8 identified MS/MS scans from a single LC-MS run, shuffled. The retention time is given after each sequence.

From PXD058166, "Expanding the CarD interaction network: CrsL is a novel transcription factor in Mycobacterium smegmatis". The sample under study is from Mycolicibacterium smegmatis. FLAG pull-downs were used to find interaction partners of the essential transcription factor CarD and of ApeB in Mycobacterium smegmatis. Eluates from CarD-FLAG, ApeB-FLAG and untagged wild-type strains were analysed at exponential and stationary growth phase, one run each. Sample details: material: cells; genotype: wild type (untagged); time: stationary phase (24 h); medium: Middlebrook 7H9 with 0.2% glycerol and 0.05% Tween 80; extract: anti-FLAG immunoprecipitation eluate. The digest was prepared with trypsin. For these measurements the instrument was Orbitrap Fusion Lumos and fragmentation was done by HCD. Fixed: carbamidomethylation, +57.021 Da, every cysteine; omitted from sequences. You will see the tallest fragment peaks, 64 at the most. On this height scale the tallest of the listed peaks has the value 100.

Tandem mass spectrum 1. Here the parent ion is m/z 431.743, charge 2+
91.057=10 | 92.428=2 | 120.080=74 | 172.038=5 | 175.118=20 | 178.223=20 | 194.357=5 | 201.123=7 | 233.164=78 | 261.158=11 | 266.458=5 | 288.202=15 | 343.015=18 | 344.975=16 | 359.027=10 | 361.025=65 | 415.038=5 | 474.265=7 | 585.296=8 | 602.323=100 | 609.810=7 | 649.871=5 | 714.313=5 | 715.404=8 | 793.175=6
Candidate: FLGAGEIR
Confidence: very high
Marked peaks: [(175.118, "y1 +R"), (288.202, "y2 +I"), (474.265, "y4 +GE"), (602.323, "y6 +GA"), (715.404, "y7 +L"), (261.158, "b2 +FL"), (585.296, "y6-NH3"), (233.164, "a2"), (120.080, "immonium F")]
tR = 29.8 min

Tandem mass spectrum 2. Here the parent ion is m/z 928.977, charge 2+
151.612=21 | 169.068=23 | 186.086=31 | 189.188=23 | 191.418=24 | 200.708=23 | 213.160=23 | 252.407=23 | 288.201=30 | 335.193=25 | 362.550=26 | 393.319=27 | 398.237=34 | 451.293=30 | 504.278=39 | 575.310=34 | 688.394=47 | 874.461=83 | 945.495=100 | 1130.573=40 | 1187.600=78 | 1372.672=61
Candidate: VLNASGQGGQAGEIASELR
Confidence: very high
Marked peaks: [(288.201, "y2 +LR"), (504.278, "y4 +SE"), (575.310, "y5 +A"), (688.394, "y6 +I"), (874.461, "y8 +GE"), (945.495, "y9 +A"), (1130.573, "y11 +GQ"), (1187.600, "y12 +G"), (1372.672, "y14 +GQ"), (213.160, "b2 +VL"), (398.237, "b4 +NA"), (186.086, "internal NA")]
tR = 36.1 min

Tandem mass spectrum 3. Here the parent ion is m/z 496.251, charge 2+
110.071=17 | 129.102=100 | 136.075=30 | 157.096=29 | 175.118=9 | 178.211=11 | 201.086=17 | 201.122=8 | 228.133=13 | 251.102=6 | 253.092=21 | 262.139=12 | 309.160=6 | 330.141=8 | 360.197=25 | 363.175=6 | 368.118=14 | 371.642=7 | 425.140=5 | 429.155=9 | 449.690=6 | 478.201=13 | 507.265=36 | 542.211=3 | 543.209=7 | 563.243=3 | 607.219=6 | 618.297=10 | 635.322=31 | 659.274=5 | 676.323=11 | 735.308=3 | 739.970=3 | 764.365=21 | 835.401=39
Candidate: GVAEQFGQR
Confidence: very high
Marked peaks: [(175.118, "y1 +R"), (360.197, "y3 +GQ"), (507.265, "y4 +F"), (635.322, "y5 +Q"), (764.365, "y6 +E"), (835.401, "y7 +A"), (157.096, "b2 +GV"), (228.133, "b3 +A"), (618.297, "y5-NH3"), (129.102, "a2"), (201.086, "internal AE")]
tR = 19.2 min

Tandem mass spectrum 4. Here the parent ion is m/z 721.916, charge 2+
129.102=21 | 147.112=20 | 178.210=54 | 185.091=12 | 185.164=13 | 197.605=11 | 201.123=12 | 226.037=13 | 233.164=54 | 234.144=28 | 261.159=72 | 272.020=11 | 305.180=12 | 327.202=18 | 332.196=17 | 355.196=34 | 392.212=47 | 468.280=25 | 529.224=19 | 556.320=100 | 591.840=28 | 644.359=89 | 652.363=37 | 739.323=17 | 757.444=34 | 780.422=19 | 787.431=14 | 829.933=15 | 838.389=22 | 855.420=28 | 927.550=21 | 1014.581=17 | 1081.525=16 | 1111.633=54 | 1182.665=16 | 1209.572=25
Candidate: IFAPSGLIPTAVEK
Confidence: very high
Marked peaks: [(147.112, "y1 +K"), (644.359, "y6"), (757.444, "y7 +I"), (927.550, "y9 +GL"), (1014.581, "y10 +S"), (1111.633, "y11 +P"), (556.320, "y11^2+"), (1182.665, "y12 +A"), (591.840, "y12^2+"), (261.159, "b2 +IF"), (332.196, "b3 +A"), (129.102, "y1-H2O"), (233.164, "a2"), (185.091, "internal PS"), (355.196, "internal PSGL"), (468.280, "internal PSGLI")]
Apparently also in the isolation window: LGEDNINVVEGNEQFISASK/3 at m/z 721.69, with y2 234.144, y3 305.180, y4 392.212, b5 529.224, y6 652.363, y7 780.422, b8 855.420, y11 1209.572
tR = 51.6 min

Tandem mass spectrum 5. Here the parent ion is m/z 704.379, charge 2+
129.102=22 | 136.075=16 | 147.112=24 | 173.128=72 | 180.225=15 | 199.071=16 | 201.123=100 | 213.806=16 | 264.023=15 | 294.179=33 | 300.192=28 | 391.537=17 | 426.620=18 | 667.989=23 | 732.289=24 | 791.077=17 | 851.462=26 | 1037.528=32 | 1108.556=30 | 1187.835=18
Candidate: SIVAGEQTQTVFK
Confidence: very high
Marked peaks: [(147.112, "y1 +K"), (294.179, "y2 +F"), (851.462, "y7"), (1037.528, "y9 +GE"), (1108.556, "y10 +A"), (201.123, "b2 +SI"), (300.192, "b3 +V"), (129.102, "y1-H2O"), (173.128, "a2")]
tR = 31.5 min

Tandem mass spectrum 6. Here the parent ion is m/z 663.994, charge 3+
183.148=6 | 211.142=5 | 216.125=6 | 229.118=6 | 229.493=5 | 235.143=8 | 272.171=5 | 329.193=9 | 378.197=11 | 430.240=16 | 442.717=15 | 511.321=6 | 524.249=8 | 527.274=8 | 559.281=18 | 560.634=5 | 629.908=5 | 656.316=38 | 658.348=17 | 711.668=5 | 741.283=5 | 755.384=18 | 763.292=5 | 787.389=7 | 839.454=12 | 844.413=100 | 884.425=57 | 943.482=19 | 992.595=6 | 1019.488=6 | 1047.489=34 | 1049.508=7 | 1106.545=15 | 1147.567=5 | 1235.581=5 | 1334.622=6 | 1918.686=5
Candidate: RAAPMEVEYVGEVETGPR
Confidence: very high
Marked peaks: [(272.171, "y2 +PR"), (329.193, "y3 +G"), (430.240, "y4 +T"), (559.281, "y5 +E"), (658.348, "y6 +V"), (787.389, "y7 +E"), (844.413, "y8 +G"), (943.482, "y9 +V"), (1106.545, "y10 +Y"), (1235.581, "y11 +E"), (527.274, "b5"), (656.316, "b6 +E"), (755.384, "b7 +V"), (378.197, "b7^2+"), (884.425, "b8 +E"), (442.717, "b8^2+"), (1047.489, "b9 +Y"), (524.249, "b9^2+"), (1019.488, "a9"), (229.118, "internal EV")]
tR = 34.2 min

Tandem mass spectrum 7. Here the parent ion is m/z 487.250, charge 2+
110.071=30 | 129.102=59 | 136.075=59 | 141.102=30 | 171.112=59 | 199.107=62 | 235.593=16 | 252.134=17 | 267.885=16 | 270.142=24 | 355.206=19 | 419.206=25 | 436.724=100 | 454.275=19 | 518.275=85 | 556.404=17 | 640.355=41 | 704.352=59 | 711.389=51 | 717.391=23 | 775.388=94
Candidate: TPAWVM(ox)PR
Confidence: very high
Marked peaks: [(419.206, "y3 +M(ox)PR"), (518.275, "y4 +V"), (704.352, "y5 +W"), (775.388, "y6 +A"), (436.724, "y7^2+ +P"), (199.107, "b2 +TP"), (270.142, "b3 +A"), (355.206, "y3-CH4SO"), (454.275, "y4-CH4SO"), (640.355, "y5-CH4SO"), (711.389, "y6-CH4SO"), (252.134, "b3-H2O"), (171.112, "a2")]
tR = 27.7 min

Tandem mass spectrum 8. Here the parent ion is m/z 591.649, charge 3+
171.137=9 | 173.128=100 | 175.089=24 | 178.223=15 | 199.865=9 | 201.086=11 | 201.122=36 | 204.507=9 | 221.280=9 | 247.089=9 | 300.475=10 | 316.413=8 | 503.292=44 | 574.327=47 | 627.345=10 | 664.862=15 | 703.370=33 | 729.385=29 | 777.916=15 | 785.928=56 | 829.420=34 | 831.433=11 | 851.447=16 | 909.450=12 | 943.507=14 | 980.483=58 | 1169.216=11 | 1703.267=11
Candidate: AMLERLDLQEAGVTAR
Confidence: very high
Marked peaks: [(503.292, "y5"), (574.327, "y6 +A"), (703.370, "y7 +E"), (831.433, "y8 +Q"), (664.862, "y12^2+"), (729.385, "y13^2+ +E"), (785.928, "y14^2+ +L"), (851.447, "y15^2+ +M"), (829.420, "b7"), (175.089, "a2"), (173.128, "internal VT-CO"), (201.086, "internal EA"), (201.122, "internal VT")]
tR = 38.9 min